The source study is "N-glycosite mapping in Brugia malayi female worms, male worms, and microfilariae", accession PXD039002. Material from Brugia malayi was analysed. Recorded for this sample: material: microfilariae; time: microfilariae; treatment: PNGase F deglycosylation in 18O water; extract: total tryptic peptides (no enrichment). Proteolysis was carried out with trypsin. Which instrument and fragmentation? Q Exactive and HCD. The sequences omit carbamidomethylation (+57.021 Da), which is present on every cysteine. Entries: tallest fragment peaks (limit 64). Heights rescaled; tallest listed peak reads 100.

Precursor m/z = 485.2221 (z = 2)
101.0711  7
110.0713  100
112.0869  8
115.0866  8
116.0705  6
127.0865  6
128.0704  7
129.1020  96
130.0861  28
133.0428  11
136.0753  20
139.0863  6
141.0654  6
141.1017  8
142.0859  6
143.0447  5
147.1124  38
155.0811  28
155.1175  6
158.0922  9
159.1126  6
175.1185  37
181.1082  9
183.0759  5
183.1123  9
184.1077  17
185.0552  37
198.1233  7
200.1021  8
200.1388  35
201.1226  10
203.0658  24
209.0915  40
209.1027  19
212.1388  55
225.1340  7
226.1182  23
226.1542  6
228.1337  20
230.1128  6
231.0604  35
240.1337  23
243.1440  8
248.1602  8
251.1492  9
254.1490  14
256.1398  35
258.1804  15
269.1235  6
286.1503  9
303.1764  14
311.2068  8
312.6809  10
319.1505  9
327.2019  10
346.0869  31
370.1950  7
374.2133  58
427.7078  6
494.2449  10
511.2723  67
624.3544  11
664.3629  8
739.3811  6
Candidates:
1) DDDIHAQR - 99%
Formula: C38H60N14O16
Mass error: -1.6 ppm
Bond coverage: 7 of 7
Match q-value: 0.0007
Protein match: Bm2363, isoform d; Bm2363, isoform e (Bma-ajm-1, A0A4E9EYC4)
Protein positions: 693-700
Peaks accounted for: y1 at 175.12, y2 at 303.18, y3 at 374.21, y4 at 511.27, y4^2 at 256.14, y5 at 624.35, y5^2 at 312.68, y6 at 739.38, y6^2 at 370.20, y7^2 at 427.71, b2 at 231.06, b3 at 346.09, y1-NH3 at 158.09, y2-NH3 at 286.15, y4-NH3 at 494.24, a2 at 203.07, Imm-Q at 101.07, Imm-H at 110.07, Imm-R-NH3 at 112.09